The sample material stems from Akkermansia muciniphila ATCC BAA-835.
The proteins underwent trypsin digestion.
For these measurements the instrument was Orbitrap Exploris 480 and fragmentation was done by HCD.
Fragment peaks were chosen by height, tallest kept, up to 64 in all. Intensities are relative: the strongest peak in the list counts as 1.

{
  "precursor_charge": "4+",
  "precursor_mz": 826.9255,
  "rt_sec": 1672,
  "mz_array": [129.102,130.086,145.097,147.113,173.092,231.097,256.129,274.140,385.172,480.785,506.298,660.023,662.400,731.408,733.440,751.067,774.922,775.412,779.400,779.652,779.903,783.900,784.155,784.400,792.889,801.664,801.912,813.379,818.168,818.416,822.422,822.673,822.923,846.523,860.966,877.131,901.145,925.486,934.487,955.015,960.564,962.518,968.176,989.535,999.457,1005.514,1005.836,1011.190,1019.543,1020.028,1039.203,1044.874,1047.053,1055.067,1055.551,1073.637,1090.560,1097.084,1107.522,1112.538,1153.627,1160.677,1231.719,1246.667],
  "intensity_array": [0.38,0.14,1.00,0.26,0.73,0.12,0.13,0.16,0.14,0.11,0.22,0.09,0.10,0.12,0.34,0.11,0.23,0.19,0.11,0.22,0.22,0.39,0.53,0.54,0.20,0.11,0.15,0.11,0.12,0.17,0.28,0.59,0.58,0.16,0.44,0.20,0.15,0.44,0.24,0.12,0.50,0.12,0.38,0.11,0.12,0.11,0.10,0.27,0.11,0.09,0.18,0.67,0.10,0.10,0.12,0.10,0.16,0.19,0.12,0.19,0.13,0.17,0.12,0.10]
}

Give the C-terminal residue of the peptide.
That is lysine (K).

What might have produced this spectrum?
TATETTAHWITNKEATSTEASINIARPYVK
Conf.: 99%
Close rivals: n/a

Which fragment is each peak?
145.097 [a2+], 173.092 [b2+], 1044.874 [y28+++], 822.673 [parent-NH3++++], 822.923 [parent-NH3++++ M+1], 784.400 [y28++++ M+2], 784.155 [y28++++ M+1], 960.564 [y8+], 925.486 [y17++], 860.966 [y16++], 783.900 [y28++++], 968.176 [y26+++], 129.102 [y1-H2O+], 733.440 [y6+], 822.422 [parent-H2O++++], 1011.190 [y27+++], 147.113 [y1+], 934.487 [y25+++], 774.922 [y14++], 506.298 [y4+], 792.889 [b14++], 877.131 [y23+++], 1112.538 [b10+], 1097.084 [y20++], 1160.677 [y10+], 274.140 [b3+], 846.523 [y7+], 801.912 [y29++++ M+1], 385.172 [b4-H2O+], 130.086 [y1-NH3+], 1153.627 [y21++], 256.129 [b3-H2O+], 1231.719 [y11+], 999.457 [b9+], 731.408 [y13++], 1107.522 [b21-H2O++], 231.097 [internal TE], 813.379 [b8+], 801.664 [y29++++], 480.785 [y8++], 989.535 [y18++], 662.400 [y5+], 1246.667 [y22++], 1073.637 [y9+], 660.023 [y18+++]